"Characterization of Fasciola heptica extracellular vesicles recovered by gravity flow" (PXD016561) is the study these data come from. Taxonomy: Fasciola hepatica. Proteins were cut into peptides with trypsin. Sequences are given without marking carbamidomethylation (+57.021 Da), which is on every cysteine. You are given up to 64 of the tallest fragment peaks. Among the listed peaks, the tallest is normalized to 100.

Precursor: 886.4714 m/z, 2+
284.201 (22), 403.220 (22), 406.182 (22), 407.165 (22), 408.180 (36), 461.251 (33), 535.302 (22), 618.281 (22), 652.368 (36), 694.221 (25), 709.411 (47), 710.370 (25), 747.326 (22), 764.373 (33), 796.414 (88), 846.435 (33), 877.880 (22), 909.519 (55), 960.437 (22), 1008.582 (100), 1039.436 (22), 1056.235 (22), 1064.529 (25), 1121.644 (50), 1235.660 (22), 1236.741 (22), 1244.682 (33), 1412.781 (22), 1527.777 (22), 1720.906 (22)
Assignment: MLYENIVLSGGSTLFK
Assignment confidence: high, 90%
PTMs: none; Theoretical neutral mass: 1770.9226 Da; Source protein: Alpha-centractin (D915_010545, A0A4E0RVQ7); Protein's organism: Fasciola hepatica; Measured neutral mass: 1770.928 Da; Residues whose order the peaks leave open: M1-L2, Y3-N5, S9-G10, G11-K16
Ions assigned: 1008.582 = y10 | 796.414 = y8 | 909.519 = y9 | 1121.644 = y11 | 652.368 = y6 | 764.373 = b6 | 747.326 = b6-NH3 | 1527.777 = y14